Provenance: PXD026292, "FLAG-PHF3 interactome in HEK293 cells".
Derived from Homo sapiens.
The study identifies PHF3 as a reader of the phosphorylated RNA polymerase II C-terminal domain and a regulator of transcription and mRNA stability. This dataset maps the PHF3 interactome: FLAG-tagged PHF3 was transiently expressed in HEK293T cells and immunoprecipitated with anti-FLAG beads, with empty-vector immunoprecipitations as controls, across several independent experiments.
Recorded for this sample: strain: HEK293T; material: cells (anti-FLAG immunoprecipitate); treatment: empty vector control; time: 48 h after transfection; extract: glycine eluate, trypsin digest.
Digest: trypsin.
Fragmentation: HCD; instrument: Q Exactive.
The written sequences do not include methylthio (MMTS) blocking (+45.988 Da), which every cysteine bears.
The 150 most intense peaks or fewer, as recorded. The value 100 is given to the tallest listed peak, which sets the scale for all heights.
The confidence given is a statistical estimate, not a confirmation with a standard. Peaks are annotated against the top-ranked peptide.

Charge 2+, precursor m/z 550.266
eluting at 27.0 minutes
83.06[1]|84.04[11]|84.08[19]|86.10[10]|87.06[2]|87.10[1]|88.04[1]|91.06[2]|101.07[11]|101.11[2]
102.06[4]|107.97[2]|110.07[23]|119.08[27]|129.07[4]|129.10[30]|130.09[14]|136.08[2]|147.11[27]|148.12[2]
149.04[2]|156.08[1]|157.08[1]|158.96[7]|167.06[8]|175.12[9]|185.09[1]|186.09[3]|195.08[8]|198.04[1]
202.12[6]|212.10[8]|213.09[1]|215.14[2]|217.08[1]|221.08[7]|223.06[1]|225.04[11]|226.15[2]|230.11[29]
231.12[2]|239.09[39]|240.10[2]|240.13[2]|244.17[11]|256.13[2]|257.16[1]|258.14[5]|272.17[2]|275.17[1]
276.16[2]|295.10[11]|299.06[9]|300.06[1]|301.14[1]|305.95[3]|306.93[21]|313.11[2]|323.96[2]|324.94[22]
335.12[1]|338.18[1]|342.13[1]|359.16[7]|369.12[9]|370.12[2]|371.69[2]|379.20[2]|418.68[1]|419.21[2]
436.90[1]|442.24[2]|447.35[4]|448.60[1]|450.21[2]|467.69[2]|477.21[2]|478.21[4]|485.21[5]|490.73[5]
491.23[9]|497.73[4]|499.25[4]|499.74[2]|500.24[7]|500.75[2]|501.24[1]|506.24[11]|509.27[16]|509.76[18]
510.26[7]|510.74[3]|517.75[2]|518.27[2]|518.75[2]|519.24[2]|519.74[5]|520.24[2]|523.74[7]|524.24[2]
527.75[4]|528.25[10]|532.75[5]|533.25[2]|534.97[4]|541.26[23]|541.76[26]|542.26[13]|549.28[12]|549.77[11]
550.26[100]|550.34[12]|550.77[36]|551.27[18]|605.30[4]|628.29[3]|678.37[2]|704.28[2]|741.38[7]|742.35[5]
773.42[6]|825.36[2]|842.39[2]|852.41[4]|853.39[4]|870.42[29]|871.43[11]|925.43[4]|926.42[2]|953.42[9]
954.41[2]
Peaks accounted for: 84.04 imm(E-H2O), 84.08 imm(K-NH3), 86.10 imm(L/I), 87.10 imm(L/I) 13C, 101.07 imm(Q), 101.11 imm(K), 102.06 imm(E), 129.10 y1-H2O+, 130.09 y1-NH3+, 147.11 y1+, 148.12 y1+ 13C, 202.12 a2+, 212.10 b2-H2O+, 213.09 b2-NH3+, 230.11 b2+, 231.12 b2+ 13C, 257.16 y2-H2O+, 258.14 y2-NH3+, 275.17 y2+, 342.13 b3-NH3+, 359.16 b3+, 490.73 y8-H2O++, 491.23 y8-NH3++, 499.74 y8++, 541.26 precursor-H2O++, 541.76 precursor-NH3++, 542.26 precursor-NH3++ 13C, 550.26 precursor++, 550.77 precursor++ 13C, 551.27 precursor++ 13C2, 628.29 y5+, 741.38 y6+, 825.36 b7+, 852.41 y7-H2O+, 853.39 y7-NH3+, 870.42 y7+, 871.43 y7+ 13C, 925.43 a8+, 953.42 b8+
Candidates, best first:
  TQELETTQK plus a sodium ion in place of a proton (+21.982 Da), site not determined (0.90)
Organism: Homo sapiens
Observed mass: 1098.517 Da